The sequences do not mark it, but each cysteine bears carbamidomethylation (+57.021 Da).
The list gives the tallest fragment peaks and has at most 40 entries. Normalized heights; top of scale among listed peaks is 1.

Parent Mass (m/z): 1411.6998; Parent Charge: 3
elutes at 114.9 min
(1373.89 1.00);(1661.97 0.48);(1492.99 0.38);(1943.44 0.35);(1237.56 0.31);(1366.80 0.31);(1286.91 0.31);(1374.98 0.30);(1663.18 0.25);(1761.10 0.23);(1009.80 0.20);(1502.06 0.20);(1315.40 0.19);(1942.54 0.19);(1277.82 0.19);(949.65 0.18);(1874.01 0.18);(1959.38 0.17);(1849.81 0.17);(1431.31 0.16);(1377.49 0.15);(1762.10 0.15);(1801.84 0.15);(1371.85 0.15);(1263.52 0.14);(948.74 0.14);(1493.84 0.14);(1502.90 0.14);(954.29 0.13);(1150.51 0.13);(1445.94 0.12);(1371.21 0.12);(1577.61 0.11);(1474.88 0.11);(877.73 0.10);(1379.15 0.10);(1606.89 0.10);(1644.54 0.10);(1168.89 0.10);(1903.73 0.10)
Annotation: 877.73 y8 | 948.74 y9 +A | 1373.89 y13 | 1502.06 y15 +GA | 1661.97 y16 +C | 1761.10 y17 +V | 1874.01 y18 +I | 1371.21 y26(2+) | 1849.81 y34(2+) | 1942.54 y36(2+) +AD | 1150.51 b10 | 1492.99 b13 +QVD | 1237.56 b22(2+) | 1366.80 b24(2+) +VC | 1959.38 b36(2+) | 1474.88 b13-18 | 954.29 b17(2+) or b26(3+) | 1374.98 y13 M+1 | 1493.84 b13 M+1 | 1502.90 y15 M+1 | 1762.10 y17 M+1
Shortlist:
  HPDADKLNVCQVDIGEDEPVQIVCGAPNVDAGQYVIVAK (good, 90%)
Precursor mass error: +6.1 ppm
Bonds covered: 12 of 38
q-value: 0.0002
Precursor neutral mass: 4232.078 Da
Stretches of unproven order: H1-D3, A4-D5, K6-C10, Q11-D13, I14-Q21, G25-A26, P27-D30, G32-I36, V37-K39

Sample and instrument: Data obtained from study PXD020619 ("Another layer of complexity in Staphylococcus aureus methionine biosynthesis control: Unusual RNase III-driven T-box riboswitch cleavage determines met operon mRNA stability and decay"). Species: Staphylococcus aureus subsp. aureus str. Newman. Recorded for this sample: strain: Newman; material: cells; medium: chemically defined medium without methionine; treatment: methionine addition after methionine deprivation; dose: 10 mM methionine; time: 240 min after methionine addition; method: Orbitrap Elite, label-free. Cleavage enzyme: trypsin. The experiment used CID for fragmentation. Fragment tolerance: 0.5 m/z.